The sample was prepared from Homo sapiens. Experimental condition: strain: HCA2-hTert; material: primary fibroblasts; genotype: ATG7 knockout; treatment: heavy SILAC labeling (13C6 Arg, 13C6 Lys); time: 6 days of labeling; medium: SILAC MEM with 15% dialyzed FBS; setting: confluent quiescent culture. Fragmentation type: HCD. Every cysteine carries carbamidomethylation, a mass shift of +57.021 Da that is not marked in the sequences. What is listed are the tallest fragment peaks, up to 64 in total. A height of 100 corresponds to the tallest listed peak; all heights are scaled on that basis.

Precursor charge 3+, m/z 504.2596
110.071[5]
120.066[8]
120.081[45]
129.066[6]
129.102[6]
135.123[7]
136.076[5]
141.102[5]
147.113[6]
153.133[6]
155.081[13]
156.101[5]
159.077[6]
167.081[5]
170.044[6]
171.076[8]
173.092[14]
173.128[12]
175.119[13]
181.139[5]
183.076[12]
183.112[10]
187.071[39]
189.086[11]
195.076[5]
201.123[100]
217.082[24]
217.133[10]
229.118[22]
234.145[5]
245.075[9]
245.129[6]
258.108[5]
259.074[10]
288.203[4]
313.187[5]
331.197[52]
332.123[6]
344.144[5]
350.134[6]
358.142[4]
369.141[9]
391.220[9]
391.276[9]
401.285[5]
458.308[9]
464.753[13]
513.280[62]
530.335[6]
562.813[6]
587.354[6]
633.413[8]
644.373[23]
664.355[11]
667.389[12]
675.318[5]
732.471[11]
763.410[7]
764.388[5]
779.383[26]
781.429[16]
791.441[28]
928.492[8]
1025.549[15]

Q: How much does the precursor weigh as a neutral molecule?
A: The calculation (m/z − 1.00728) × 3 returns 1509.757 Da.

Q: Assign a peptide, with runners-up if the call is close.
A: EAGEVPFNHEILR
Match confidence: 99%

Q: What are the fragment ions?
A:
- 110.071: imm. H
- 120.081: imm. F
- 173.092: a2+
- 175.119: y1+
- 183.076: b2-H2O+
- 258.108: b3+
- 288.203: y2+
- 369.141: b4-H2O+
- 391.220: y6++
- 401.285: y3+
- 464.753: y7++
- 513.280: y8++
- 530.335: y4+
- 562.813: y9++
- 667.389: y5+
- 781.429: y6+
- 928.492: y7+
- 1025.549: y8+